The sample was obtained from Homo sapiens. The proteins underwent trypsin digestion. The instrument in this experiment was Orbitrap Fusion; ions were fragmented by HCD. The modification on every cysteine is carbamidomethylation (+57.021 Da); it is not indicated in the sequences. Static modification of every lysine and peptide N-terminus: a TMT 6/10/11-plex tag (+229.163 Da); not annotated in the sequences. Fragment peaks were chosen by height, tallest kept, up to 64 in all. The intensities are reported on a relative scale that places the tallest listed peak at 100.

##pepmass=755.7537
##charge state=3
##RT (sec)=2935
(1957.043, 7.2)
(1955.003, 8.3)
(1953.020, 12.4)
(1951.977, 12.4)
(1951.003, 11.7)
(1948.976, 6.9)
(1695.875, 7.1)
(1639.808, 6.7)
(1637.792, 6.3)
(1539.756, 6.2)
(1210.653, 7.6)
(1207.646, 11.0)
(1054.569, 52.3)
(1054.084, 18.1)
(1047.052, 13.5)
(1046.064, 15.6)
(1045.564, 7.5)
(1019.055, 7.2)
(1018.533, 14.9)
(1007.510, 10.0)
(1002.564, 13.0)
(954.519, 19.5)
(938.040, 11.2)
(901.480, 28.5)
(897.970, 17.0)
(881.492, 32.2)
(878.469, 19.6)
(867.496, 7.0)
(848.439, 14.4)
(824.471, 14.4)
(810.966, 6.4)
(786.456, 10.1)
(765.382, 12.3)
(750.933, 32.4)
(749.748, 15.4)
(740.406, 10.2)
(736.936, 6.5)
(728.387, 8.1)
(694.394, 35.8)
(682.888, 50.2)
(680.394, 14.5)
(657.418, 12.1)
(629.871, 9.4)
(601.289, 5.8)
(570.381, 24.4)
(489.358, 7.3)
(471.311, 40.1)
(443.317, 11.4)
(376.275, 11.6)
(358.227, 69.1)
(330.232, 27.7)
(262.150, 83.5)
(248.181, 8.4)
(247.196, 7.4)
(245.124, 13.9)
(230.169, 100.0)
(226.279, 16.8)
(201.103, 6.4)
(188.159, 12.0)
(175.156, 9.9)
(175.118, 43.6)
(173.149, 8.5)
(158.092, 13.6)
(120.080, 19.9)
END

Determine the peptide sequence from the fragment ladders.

Taking the precursor at m/z 755.7537 with its charge of 3+, we get a neutral mass of 2264.239 Da.

y-ion series, C-terminus onward, starting at 19.018 (water plus a proton):
y1 175.118: +156.100 = R
y2 262.150: +87.032 = S
y? 765.382: +503.232 = a stretch of undetermined residues
y? 878.469: +113.087 = L/I
y? 1007.510: +129.041 = E
y? 1695.875: +688.365 = a stretch of undetermined residues
Intact peptide (MH+) less the final y ion: 569.37 = a stretch of undetermined residues

b series, reading in from the N-terminus, initial value a proton (1.007):
b1 358.227: +357.220 = Q with the terminal +229.16
b2 471.311: +113.084 = L/I
b3 570.381: +99.070 = V
b4 657.418: +87.037 = S
b5 786.456: +129.038 = E
b6 901.480: +115.024 = D

The complement of y 1007.510 lies 357.26 from b 901.480: K(+229.16)

These singly charged ions give only part of the sequence: QLVSEDKEL(503.232 Da)SR. Leu and Ile weigh the same, so both are written L.

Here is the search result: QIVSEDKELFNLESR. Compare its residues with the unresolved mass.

The gap of 503.232 is FNLE, calculated 503.238.
Its calculated mass is 2264.242 Da, and the precursor gives 2264.239.

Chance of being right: 0.99
Identified fragments: y1+ at 175.118 | y2+ at 262.150 | y6+ at 765.382 | y7+ at 878.469 | y8+ at 1007.510 | y9++ at 682.888 | y10++ at 740.406 | y12+ at 1695.875 | y12++ at 848.439 | y13++ at 897.970 | y14++ at 954.519 | b1+ at 358.227 | b2+ at 471.311 | b3+ at 570.381 | b4+ at 657.418 | b5+ at 786.456 | b6+ at 901.480 | b7++ at 629.871 | b8++ at 694.394 | b9++ at 750.933 | b10++ at 824.471 | b11++ at 881.492 | b12++ at 938.040 | b13++ at 1002.564 | b14++ at 1046.064 | y1-NH3+ at 158.092 | y2-NH3+ at 245.124 | y5-NH3+ at 601.289 | a1+ at 330.232 | a2+ at 443.317 | precursor-H2O+++ at 749.748 | immonium F at 120.080 | cleaved tag at 230.169